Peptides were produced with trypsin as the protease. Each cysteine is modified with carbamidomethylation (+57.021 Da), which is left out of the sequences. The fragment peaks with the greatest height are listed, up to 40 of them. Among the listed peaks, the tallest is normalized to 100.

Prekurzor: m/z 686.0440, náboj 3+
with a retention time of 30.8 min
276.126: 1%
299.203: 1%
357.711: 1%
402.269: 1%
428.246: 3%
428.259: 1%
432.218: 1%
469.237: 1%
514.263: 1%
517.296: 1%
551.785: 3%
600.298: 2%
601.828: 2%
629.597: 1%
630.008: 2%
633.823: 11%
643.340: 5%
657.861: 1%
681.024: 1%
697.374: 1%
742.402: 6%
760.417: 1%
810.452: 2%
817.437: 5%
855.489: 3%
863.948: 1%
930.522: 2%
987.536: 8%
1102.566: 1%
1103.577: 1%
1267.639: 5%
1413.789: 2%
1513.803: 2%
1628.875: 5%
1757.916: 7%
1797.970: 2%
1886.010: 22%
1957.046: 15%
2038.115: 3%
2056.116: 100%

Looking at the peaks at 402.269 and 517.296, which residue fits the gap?
The distance between the peaks is 115.027, which fits the residue mass of aspartate (D), 115.027.

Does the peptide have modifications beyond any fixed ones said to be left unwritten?
No, none to report.

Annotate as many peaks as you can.
299.203 is b3, 402.269 is y4, 428.246 is b4, 517.296 is y5, 551.785 is y11++, 643.340 is b6, 657.861 is y13++, 697.374 is b14-H2O++, 742.402 is b7, 760.417 is y7, 817.437 is y8, 855.489 is b8, 930.522 is y9, 987.536 is y10, 1102.566 is y11, 1103.577 is y11 13C, 1413.789 is y14, 1628.875 is y16, 1757.916 is y17, 1886.010 is y18, 1957.046 is y19, 2056.116 is p

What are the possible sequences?
VAKENTVIVDGLGDKDAIAK
Assignment confidence: 99%

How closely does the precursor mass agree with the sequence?
Computed m/z 686.0477, giving -5.4 ppm error.

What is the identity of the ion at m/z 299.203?
You are looking at b3 at m/z 299.203, which corresponds to the first 3 residues (VAK), charge 1+.

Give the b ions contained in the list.
b3, b4, b6, b7 and b8.

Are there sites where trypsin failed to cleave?
The missed-cleavage count is 2, with no cut after K3 and K15.